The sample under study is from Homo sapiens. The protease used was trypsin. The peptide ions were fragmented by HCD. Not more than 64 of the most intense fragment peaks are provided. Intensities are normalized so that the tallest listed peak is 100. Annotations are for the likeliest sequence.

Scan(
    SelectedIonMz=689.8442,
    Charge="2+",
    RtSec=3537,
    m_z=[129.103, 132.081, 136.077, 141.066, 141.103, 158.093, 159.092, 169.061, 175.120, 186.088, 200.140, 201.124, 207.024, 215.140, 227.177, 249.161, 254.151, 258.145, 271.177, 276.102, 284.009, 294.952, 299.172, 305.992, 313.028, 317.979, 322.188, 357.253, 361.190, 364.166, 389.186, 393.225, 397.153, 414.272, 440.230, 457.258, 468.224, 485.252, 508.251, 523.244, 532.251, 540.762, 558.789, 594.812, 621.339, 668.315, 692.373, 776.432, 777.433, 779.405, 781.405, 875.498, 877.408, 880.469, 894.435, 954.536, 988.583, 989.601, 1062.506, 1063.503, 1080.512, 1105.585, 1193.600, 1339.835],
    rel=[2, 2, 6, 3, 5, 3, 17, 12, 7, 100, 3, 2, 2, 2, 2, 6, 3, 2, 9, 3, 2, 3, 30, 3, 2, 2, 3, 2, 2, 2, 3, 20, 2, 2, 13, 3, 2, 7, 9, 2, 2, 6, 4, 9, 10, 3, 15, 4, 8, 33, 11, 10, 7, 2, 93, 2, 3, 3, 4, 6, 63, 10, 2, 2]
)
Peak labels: 175.120 is y1, 322.188 is y2, 393.225 is y3, 508.251 is y4, 621.339 is y5, 692.373 is y6, 779.405 is y7, 894.435 is y8, 1080.512 is y9, 540.762 is y9++, 1193.600 is y10, 186.088 is b2, 299.172 is b3, 485.252 is b4, 877.408 is y8-NH3, 1062.506 is y9-H2O, 532.251 is y9-NH3++, 169.061 is b2-NH3, 468.224 is b4-NH3, 158.093 is a2, 271.177 is a3, 457.258 is a4, 159.092 is imm. W
Suggested sequence: ANIWN[+0.9840]SALDAFR
Match confidence: 99%
Error: +4.4 ppm
Share of listed intensity explained: 74%
Bond coverage: 10 of 11
Protein's organism: Homo sapiens
Neutral mass: 1377.674 Da